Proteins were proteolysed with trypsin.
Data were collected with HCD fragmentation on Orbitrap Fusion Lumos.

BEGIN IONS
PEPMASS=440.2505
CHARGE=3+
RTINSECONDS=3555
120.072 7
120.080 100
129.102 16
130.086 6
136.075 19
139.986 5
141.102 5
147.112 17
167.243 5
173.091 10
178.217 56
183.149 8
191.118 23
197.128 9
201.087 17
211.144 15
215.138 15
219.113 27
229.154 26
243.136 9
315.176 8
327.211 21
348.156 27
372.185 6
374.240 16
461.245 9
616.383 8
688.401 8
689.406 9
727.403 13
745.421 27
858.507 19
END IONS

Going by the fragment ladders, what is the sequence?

The neutral mass calculated from the precursor m/z 440.2505 and charge 3+ is 1317.730 Da.

The y ladder begins at 19.018 (water plus a proton) and is read from the C-terminus:
y1 147.112: +128.094 = K
y3 374.240: +227.128 = possibly A + R, or L/I + N, or Q + V
y? 616.383: +242.143 = possibly E + L/I, or K + N
y? 745.421: +129.038 = E
y? 858.507: +113.086 = L/I
Difference between MH+ and the last y ion: 460.23 = a gap, not read here

Here is the b series, read from the N-terminus and starting from a proton (1.007):
b2 219.113: +218.106 = possibly A + F
b3 348.156: +129.043 = E
b4 461.245: +113.089 = L/I

Result: (218.106 Da)ELLE(242.143 Da)(227.128 Da)K, incomplete where a mass is shown. Read L as L or I.

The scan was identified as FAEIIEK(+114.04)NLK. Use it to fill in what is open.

218.106 = FA (calculated 218.106)
242.143 = K(+114.04) (calculated 242.138)
227.128 = NL (calculated 227.127)
Whole peptide: calculated 1317.729 Da, measured 1317.730.

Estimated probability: 99%
Peak annotations:
120.080 F immonium
129.102 y1-H2O
130.086 y1-NH3
147.112 y1
173.091 internal AE-CO
191.118 a2
201.087 internal AE
215.138 internal EI-CO
219.113 b2
243.136 internal EI
348.156 b3
374.240 y3
461.245 b4
616.383 y4
727.403 y5-H2O
745.421 y5
858.507 y6